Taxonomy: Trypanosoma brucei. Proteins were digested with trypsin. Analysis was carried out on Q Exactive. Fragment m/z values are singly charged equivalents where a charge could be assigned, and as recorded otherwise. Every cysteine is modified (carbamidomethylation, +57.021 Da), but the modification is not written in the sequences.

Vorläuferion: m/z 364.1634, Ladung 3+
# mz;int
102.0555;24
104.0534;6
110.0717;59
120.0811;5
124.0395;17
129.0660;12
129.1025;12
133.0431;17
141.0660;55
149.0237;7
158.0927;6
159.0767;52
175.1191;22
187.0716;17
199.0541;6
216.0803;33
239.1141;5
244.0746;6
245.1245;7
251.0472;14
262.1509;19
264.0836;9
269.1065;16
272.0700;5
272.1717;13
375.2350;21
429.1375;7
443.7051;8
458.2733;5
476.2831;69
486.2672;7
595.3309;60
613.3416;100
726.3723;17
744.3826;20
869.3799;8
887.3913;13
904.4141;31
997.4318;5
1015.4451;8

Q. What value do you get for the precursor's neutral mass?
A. 1089.468 Da, calculated as (m/z − 1.00728) × 3.

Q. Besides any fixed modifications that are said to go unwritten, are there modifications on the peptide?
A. No reportable modification.

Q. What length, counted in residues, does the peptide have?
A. 9 amino acid residues.

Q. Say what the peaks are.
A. {"175.1191": "y1", "262.1509": "y2", "375.2350": "y3", "476.2831": "y4", "613.3416": "y5", "744.3826": "y6", "904.4141": "y7", "187.0716": "b2", "158.0927": "y1-NH3", "245.1245": "y2-NH3", "458.2733": "y4-H2O", "595.3309": "y5-H2O", "726.3723": "y6-H2O", "887.3913": "y7-NH3", "443.7051": "y7-H2O++", "1015.4451": "y8-H2O", "159.0767": "a2", "239.1141": "internal HT", "269.1065": "internal MH", "429.1375": "internal CMH", "102.0555": "immonium E", "104.0534": "immonium M", "110.0717": "immonium H", "133.0431": "immonium C(cam)"}

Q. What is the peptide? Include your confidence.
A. GECMHTLSR (confidence 99%)

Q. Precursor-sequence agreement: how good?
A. The m/z should be 364.1638 in theory, so the error is -1.1 ppm.

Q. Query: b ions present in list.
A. b2.